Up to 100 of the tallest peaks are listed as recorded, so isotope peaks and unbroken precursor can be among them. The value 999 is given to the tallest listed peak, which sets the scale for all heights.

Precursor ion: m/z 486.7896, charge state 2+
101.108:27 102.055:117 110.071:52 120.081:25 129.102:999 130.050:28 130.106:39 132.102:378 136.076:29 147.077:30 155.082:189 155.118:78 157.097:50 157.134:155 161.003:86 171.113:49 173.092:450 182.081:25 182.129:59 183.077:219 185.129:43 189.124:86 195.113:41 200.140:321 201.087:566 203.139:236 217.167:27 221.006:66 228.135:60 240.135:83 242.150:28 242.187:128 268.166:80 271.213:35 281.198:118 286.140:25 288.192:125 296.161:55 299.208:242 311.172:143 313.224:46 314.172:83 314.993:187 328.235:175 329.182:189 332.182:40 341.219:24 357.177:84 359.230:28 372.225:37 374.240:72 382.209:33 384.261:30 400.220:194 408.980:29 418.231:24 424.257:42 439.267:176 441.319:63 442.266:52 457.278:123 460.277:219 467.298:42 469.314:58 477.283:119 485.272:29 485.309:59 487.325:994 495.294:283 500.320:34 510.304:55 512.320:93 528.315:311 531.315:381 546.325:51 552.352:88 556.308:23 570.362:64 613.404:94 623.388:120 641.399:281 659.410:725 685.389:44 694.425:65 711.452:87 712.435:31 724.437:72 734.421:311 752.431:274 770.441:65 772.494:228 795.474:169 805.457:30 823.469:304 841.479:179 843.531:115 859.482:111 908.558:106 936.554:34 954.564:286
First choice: EAIKAKEAL (almost certain)
Mods: none
Formula: C43H77N11O14
Theoretical neutral mass: 971.5651 Da
Share of listed intensity explained: 50%
Bonds covered: 8 of 8
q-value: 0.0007
Protein match: F-ATPase gamma subunit (CELE_Y69A2AR.18, Q95XJ0)
Protein's organism: Caenorhabditis elegans
Order not fixed by the main ion series: none
Fragment assignments: y1 132.102; y2 203.139; y3 332.182; y4 460.277; y5 531.315; y6 659.410; y7 772.494; y8 843.531; b2 201.087; b3 314.172; b4 442.266; b6 641.399; b7 770.441; b8 841.479; y2-H2O 185.129; b2-H2O 183.077; b3-H2O 296.161; b4-H2O 424.257; b5-H2O 495.294; b6-H2O 623.388; b7-H2O 752.431; b8-H2O 823.469; a1 102.055; a2 173.092; a6 613.404; KA internal 200.140; IK internal 242.187; AKE-H2O internal 311.172; AIK internal 313.224; KAK internal 328.235; AKE internal 329.182; AIKA internal 384.261; AKEA internal 400.220; IKAK internal 441.319; KAKE internal 457.278; imm(K) 101.108

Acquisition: The analysed material came from Caenorhabditis elegans. The sample: strain: syp-4::ha(ie29); gfp::cosa-1(meIs8); genotype: HA-tagged SYP-4, GFP-tagged COSA-1; material: meiotic nuclei from germline; time: young adult (48 hours after L1); medium: peptone-enriched nematode growth medium with E. coli OP50; treatment: bait: anti-HA antibody (SYP-4::HA); extract: anti-HA immunoprecipitation, in-gel digestion. Protease used: chymotrypsin.